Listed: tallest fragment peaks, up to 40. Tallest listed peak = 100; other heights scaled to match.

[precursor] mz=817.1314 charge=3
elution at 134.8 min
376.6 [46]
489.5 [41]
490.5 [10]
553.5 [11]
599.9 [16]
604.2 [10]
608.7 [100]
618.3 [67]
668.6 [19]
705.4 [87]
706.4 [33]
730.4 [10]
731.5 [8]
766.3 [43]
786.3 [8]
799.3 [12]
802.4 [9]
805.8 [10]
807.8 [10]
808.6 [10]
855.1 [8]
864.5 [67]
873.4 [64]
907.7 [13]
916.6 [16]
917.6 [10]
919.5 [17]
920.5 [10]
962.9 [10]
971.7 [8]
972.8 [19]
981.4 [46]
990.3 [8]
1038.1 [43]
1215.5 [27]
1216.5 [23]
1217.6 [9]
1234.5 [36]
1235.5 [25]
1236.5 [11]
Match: LC(cam)FLDK(tmt)VEPQATISEIK(tmt)
P(correct): 99%
PTMs: carbamidomethylation on C2, a TMT 6/10/11-plex tag on K6 and a TMT 6/10/11-plex tag on K17 | Precursor mass error: +0.8 ppm | Explained intensity: 66% | Bond coverage: 7 of 16 | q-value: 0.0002 | From protein: Very-long-chain enoyl-CoA reductase (Tecr, Q9CY27) | Position in protein: 17-33 | Protein's organism: Mus musculus
Fragment ions:
* 489.5 = y2
* 490.5 = y2 isotope
* 553.5 = b7 2+
* 608.7 = y9 2+
* 618.3 = y3
* 705.4 = y4
* 706.4 = y4 isotope
* 730.4 = b10 2+
* 766.3 = b11 2+
* 873.4 = b13 2+
* 916.6 = b14 2+
* 919.5 = y6
* 920.5 = y6 isotope
* 981.4 = b15 2+
* 990.3 = y7
* 1215.5 = y9
* 1216.5 = y9 isotope
* 1234.5 = b8
* 1235.5 = b8 isotope

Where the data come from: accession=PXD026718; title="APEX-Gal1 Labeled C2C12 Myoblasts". The sample under study is from Mus musculus. Enzyme used for proteolysis: trypsin. Note that the data were acquired on Orbitrap Fusion with CID fragmentation. Low-resolution MS/MS; allow 0.5 m/z on fragment masses.